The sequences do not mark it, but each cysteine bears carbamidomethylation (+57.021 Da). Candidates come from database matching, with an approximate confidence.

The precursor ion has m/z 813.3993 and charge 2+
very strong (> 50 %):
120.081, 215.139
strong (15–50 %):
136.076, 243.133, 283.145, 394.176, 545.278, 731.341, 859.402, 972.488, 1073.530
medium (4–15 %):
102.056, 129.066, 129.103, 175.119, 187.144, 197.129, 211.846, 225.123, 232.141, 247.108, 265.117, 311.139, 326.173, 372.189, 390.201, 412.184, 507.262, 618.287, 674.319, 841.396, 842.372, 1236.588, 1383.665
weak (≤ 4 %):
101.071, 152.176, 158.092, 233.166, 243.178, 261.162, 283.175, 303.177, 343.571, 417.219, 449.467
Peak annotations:
y1 +R: 175.119
y2 +G: 232.141
y3 +A: 303.177
y4 +N: 417.219
y6 +GA: 545.278
y7 +E: 674.319
y8 +G: 731.341
y9 +Q: 859.402
y10 +L: 972.488
y11 +T: 1073.530
y12 +Y: 1236.588
y13 +F: 1383.665
b2 +EI: 243.133
b3 +F: 390.201
y1-NH3: 158.092
y9-H2O: 841.396
y9-NH3: 842.372
b2-H2O: 225.123
b3-H2O: 372.189
a1: 102.056
a2: 215.139
internal GA: 129.066
internal YT-H2O: 247.108
internal YT: 265.117
internal FY-CO: 283.145
internal FY: 311.139
internal FYT-H2O: 394.176
internal FYT: 412.184
Q immonium: 101.071
F immonium: 120.081
Y immonium: 136.076
Peptide: EIFYTLQGEGANAGR
Conf.: very high
Competing matches: none
Modified residues: none
Explained intensity: 89%
Backbone bonds with an ion: 12 of 14
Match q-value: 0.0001
Taxon: Cupriavidus necator
Neutral mass: 1624.784 Da
Order taken from the database: E1-I2, G10-A11

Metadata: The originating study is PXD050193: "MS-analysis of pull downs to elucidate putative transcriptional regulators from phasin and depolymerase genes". Origin (species): Cupriavidus necator H16. Experimental condition: strain: Re2058/pCB113 (derived from H16); material: promoter pull-down eluate from crude protein extract; medium: mineral salts medium with canola oil and urea; treatment: promoter DNA pull-down. Protease for the digest: trypsin. The instrument in this experiment was Q Exactive HF. Peaks come from MaxQuant's processed lists, in which most multiply charged fragments are given as 1+.